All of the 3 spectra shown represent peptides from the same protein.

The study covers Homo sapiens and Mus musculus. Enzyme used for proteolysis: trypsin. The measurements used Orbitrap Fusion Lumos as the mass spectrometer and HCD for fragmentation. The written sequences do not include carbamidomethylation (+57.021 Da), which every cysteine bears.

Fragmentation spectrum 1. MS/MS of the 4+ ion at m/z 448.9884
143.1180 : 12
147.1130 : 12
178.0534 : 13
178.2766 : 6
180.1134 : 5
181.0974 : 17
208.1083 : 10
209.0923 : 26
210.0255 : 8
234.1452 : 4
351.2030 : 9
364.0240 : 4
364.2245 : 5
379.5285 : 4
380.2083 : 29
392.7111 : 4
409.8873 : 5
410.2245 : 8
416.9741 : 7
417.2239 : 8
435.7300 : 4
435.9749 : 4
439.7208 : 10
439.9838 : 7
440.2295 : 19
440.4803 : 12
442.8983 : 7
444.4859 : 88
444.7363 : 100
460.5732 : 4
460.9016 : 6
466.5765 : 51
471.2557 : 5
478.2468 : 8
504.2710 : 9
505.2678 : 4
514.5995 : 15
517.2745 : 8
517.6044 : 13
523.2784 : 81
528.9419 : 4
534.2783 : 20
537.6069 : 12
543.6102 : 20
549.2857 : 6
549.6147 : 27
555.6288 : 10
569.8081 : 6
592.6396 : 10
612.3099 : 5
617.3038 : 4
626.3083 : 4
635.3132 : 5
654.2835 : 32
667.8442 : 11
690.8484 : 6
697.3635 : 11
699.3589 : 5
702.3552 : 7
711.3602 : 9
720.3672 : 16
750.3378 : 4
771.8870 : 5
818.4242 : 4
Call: QPGLARSQHNRWAGSK
Estimated probability: 99%
Fragment assignments:
y1: 147.1130
y2: 234.1452
y7: 818.4242
y8²⁺: 478.2468
y11³⁺: 442.8983
y12²⁺: 699.3589
y12³⁺: 466.5765
y13³⁺: 504.2710
y14³⁺: 523.2784
y14⁴⁺: 392.7111
y15³⁺: 555.6288
y15⁴⁺: 416.9741
b15³⁺: 549.6147
y12-NH3²⁺: 690.8484
b2-H2O: 208.1083
b2-NH3: 209.0923
b14-NH3²⁺: 771.8870
prec-H2O⁴⁺: 444.4859
prec-NH3⁴⁺: 444.7363
y15⁴⁺ isotope: 417.2239

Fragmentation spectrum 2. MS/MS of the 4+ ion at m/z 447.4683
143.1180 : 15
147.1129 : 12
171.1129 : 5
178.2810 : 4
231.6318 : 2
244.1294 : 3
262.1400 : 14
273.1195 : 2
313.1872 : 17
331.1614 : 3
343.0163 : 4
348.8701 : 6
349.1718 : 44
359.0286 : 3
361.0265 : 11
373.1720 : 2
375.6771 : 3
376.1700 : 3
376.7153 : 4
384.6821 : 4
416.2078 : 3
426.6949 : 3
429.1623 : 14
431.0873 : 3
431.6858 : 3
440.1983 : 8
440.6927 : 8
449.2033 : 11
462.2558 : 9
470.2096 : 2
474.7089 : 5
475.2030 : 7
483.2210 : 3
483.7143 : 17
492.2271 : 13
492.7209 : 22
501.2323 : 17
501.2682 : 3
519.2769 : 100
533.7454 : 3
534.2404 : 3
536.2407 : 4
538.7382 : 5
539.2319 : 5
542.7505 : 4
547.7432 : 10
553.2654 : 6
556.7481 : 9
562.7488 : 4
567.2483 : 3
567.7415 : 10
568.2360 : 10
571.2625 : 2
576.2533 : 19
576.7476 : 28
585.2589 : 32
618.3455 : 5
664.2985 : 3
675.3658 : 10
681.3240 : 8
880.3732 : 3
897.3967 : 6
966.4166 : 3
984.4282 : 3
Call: QMRHQSESQGVGLSDK
Estimated probability: 99%
Fragment assignments:
y1: 147.1129
y2: 262.1400
y3: 349.1718
y4: 462.2558
y4²⁺: 231.6318
y5: 519.2769
y6: 618.3455
y7: 675.3658
b3: 416.2078
b4: 553.2654
b5: 681.3240
b6²⁺: 384.6821
b7: 897.3967
b7²⁺: 449.2033
b8: 984.4282
b8²⁺: 492.7209
b9²⁺: 556.7481
b10²⁺: 585.2589
y2-H2O: 244.1294
y3-H2O: 331.1614
y5-H2O: 501.2682
b4-NH3: 536.2407
b5-NH3: 664.2985
b6-H2O²⁺: 375.6771
b6-NH3²⁺: 376.1700
b7-NH3: 880.3732
b7-H2O²⁺: 440.1983
b7-NH3²⁺: 440.6927
b8-H2O: 966.4166
b8-H2O²⁺: 483.7143
b9-H2O²⁺: 547.7432
b10-H2O²⁺: 576.2533
b10-NH3²⁺: 576.7476
int(GL-CO): 143.1180
int(GL): 171.1129
int(SQG): 273.1195
int(GLSD): 373.1720

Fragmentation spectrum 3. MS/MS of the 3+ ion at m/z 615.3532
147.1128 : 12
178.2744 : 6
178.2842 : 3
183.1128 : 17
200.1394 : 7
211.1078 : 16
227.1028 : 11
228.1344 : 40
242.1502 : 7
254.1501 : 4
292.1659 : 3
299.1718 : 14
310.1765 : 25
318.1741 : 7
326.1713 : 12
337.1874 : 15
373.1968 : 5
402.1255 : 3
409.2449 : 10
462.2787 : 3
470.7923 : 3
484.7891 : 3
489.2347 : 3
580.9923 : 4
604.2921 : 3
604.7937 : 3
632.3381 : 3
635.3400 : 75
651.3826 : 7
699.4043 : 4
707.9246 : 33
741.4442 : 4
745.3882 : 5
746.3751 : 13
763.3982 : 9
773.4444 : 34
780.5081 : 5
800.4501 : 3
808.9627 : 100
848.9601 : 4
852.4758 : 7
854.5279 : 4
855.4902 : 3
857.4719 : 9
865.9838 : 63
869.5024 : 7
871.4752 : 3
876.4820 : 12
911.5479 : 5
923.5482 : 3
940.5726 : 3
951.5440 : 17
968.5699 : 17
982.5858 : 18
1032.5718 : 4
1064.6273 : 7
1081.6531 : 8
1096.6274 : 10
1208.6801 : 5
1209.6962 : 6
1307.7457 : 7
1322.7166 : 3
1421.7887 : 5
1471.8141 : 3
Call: LNAMLRLGVLQPEVYK
Estimated probability: 99%
Fragment assignments:
y1: 147.1128
y2: 310.1765
y3: 409.2449
y5: 635.3400
y5²⁺: 318.1741
y6: 763.3982
y7: 876.4820
y9: 1032.5718
y11²⁺: 651.3826
y12²⁺: 707.9246
y13²⁺: 773.4444
y14²⁺: 808.9627
y15²⁺: 865.9838
b2: 228.1344
b3: 299.1718
b8: 869.5024
b9: 968.5699
b9²⁺: 484.7891
b10: 1081.6531
y2-H2O: 292.1659
y6-H2O: 745.3882
y6-NH3: 746.3751
y6-H2O²⁺: 373.1968
y14-NH3²⁺: 800.4501
y15-NH3²⁺: 857.4719
b2-NH3: 211.1078
b8-NH3: 852.4758
b9-NH3: 951.5440
b10-NH3: 1064.6273
a2: 200.1394
a9: 940.5726
int(PE): 227.1028
int(LQ): 242.1502
int(PEV): 326.1713
int(PEVY): 489.2347

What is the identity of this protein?
Breast cancer type 1 susceptibility protein (BRCA1, P38398, Homo sapiens).